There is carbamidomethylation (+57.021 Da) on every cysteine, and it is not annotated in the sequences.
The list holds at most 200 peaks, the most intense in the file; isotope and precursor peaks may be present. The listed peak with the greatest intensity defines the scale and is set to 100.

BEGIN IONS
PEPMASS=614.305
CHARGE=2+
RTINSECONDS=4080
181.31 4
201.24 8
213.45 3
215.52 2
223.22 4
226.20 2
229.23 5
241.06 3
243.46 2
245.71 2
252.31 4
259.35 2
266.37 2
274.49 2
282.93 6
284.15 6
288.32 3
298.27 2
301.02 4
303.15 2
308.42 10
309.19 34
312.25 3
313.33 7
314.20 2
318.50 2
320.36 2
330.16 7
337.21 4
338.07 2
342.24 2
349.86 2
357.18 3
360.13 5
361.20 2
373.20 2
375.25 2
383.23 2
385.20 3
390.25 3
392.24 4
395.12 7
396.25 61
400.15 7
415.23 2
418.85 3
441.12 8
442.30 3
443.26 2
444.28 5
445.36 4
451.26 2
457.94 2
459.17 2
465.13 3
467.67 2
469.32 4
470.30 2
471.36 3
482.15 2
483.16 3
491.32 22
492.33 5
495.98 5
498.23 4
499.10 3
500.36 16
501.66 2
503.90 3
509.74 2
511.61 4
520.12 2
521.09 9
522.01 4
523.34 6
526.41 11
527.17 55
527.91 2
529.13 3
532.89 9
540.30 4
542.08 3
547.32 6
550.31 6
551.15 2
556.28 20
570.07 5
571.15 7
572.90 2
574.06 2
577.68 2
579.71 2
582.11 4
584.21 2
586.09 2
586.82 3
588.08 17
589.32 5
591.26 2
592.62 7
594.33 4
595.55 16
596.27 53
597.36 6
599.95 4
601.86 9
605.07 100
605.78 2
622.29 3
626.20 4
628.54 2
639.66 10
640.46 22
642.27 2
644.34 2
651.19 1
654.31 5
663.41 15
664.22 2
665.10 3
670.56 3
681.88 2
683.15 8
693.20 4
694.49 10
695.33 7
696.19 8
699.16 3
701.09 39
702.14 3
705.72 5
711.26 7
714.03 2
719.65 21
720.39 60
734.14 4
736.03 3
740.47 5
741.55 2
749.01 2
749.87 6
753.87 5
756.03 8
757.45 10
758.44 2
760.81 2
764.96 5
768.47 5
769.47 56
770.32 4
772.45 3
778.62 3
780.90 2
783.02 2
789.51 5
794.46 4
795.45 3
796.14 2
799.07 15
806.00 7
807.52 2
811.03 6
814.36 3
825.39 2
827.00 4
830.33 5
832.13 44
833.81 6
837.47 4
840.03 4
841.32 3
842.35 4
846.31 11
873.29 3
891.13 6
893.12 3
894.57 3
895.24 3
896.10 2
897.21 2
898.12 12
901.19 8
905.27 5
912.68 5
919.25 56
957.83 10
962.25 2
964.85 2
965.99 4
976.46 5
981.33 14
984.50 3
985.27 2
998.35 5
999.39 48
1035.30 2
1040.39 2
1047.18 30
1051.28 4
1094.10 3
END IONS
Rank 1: DITEEIMSGAR(+6.02) [99%]
Elemental formula: C43[13C]6H84N14O20S; Measured neutral mass: 1226.595 Da; Stretches of unproven order: D1-I2, G9-A10
Fragment annotation: 309.19 is y(3), 396.25 is y(4), 459.17 is b(4), 491.32 is y(9)-H2O++, 500.36 is y(9)++, 527.17 is y(5), 588.08 is b(5), 605.07 is precursor-H2O++, 640.46 is y(6), 683.15 is b(6)-H2O, 701.09 is b(6), 702.14 is b(6) M+1, 769.47 is y(7), 770.32 is y(7) M+1, 832.13 is b(7), 898.12 is y(8), 919.25 is b(8), 981.33 is y(9)-H2O, 999.39 is y(9), 1047.18 is b(10)

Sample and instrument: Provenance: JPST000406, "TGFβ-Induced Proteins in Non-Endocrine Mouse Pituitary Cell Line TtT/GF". Organism of origin: Mus musculus. Experimental condition: strain: TtT/GF; material: cultured cells; silac mix: vehicle (light) and SB431542 TGFβ receptor I inhibitor (heavy); fraction: fraction 1. Peptides were produced with trypsin as the protease. Instrument: LTQ Orbitrap. Expect fragment mass errors of up to 0.5 m/z.